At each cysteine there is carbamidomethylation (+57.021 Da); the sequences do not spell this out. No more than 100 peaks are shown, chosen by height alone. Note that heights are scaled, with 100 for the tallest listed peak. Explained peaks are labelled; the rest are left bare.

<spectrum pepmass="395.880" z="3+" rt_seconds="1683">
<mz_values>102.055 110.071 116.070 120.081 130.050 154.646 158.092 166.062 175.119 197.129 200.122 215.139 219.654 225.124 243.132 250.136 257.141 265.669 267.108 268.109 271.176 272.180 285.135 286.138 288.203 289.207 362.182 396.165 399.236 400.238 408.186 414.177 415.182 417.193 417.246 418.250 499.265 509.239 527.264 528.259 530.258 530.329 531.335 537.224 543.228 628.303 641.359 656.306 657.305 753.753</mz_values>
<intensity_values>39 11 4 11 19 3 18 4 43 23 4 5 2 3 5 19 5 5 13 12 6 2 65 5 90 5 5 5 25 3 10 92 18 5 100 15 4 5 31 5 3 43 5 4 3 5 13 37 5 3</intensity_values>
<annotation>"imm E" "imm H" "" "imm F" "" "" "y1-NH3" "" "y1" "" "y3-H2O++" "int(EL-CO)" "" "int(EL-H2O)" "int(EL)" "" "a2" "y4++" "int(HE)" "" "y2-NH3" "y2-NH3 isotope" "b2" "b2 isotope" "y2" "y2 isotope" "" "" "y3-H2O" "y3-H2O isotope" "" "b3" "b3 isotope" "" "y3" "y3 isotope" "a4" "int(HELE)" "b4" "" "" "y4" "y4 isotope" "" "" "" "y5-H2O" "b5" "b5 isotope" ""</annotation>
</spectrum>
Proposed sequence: FHELEIELR
Probability: 99%
Other candidates: n/a
Elemental formula: C54H84N14O16; Calculated mass: 1184.6190 Da; Bond coverage: 7 of 8; Source protein: Paramyosin (A0A2P0XJ16); Position in protein: 450-458; Precursor neutral mass: 1184.618 Da; Residues whose order the peaks leave open: F1-H2

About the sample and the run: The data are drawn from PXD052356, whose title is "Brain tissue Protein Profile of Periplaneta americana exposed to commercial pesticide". Species: Periplaneta americana. The peptides come from proteins digested with trypsin. These are HCD spectra acquired on Q Exactive.